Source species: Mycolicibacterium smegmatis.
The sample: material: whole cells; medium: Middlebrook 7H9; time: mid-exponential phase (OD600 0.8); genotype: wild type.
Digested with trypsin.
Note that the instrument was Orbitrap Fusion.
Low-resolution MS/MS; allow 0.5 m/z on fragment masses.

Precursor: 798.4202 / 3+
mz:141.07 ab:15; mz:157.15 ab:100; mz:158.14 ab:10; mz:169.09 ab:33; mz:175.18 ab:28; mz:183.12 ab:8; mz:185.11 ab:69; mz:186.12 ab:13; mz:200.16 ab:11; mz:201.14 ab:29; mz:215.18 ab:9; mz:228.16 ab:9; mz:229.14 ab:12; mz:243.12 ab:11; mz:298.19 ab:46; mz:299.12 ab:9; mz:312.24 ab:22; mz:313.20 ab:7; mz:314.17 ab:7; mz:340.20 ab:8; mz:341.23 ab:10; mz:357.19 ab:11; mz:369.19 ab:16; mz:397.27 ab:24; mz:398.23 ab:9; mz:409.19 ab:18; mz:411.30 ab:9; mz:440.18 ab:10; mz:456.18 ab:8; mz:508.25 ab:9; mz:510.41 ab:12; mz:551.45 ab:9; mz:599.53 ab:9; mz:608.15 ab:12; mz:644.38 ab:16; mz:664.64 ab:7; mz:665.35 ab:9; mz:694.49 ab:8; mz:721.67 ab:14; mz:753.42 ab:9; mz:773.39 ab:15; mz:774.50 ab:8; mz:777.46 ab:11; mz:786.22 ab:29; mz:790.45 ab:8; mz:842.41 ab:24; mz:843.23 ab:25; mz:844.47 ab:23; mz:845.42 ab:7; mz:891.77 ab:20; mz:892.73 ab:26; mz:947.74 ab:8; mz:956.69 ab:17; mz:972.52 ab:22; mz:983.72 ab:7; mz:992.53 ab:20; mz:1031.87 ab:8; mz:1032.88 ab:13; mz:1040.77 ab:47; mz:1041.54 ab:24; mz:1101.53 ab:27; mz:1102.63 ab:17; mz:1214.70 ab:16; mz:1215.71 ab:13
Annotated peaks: y1 = 175.18, y2 = 312.24, y3 = 440.18, y5 = 644.38, y6 = 773.39, y7 = 844.47, y8 = 972.52, y9 = 1101.53, y9++ = 551.45, y10 = 1214.70, y10++ = 608.15, y11++ = 664.64, y12++ = 721.67, y13++ = 786.22, y14++ = 842.41, y16++ = 956.69, y18++ = 1040.77, b2 = 185.11, b4 = 411.30, y16-H2O++ = 947.74, a2 or y1-H2O = 157.15, y6 isotope = 774.50, y7 isotope = 845.42, y9 isotope = 1102.63, y10 isotope = 1215.71
Candidate: ALEPAEVLENLLEQAEGFKHR, 99%
Mods: none | Precursor error: +0.0 ppm | Explained intensity: 51% | Backbone bonds with an ion: 17 of 20 | Precursor neutral mass: 2392.239 Da | Residues the ladder does not order: A1-L2, E6-V7, G17-F18